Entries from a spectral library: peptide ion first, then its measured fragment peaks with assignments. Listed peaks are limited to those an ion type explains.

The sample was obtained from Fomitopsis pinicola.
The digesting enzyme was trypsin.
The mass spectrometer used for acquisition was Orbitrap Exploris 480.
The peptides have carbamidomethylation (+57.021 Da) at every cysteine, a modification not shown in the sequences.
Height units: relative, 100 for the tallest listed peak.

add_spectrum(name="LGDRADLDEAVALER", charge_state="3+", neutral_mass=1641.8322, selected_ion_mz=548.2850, msms=[(143.117, 20, "a2"), (171.114, 16, "b2"), (175.119, 34, "y1"), (304.161, 19, "y2"), (417.245, 29, "y3"), (488.281, 100, "y4"), (587.355, 48, "y5"), (628.304, 26, "b6"), (658.380, 18, "y6"), (741.399, 19, "b7"), (765.371, 15, "y14++"), (856.416, 66, "b8"), (985.460, 39, "b9")])
Match probability: 99%

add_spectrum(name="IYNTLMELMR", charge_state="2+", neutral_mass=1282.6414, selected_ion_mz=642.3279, msms=[(136.076, 100, "imm Y"), (175.119, 23, "y1"), (187.145, 8, "int. TL-CO"), (215.139, 5, "int. TL"), (249.160, 74, "a2"), (277.155, 25, "b2"), (419.246, 9, "y3"), (460.225, 6, "int. NTLM"), (679.327, 49, "y5"), (792.416, 31, "y6"), (893.461, 33, "y7"), (989.491, 10, "y8-H2O"), (1007.502, 98, "y8"), (1170.565, 27, "y9")])
Match probability: 99%

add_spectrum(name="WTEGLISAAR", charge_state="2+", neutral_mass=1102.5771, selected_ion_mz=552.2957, msms=[(159.092, 97, "imm W"), (175.119, 43, "y1"), (270.124, 15, "b2-H2O"), (288.131, 14, "b2"), (404.226, 50, "y4"), (517.312, 46, "y5"), (687.419, 66, "y7"), (816.460, 100, "y8"), (917.509, 79, "y9")])
Match probability: 99%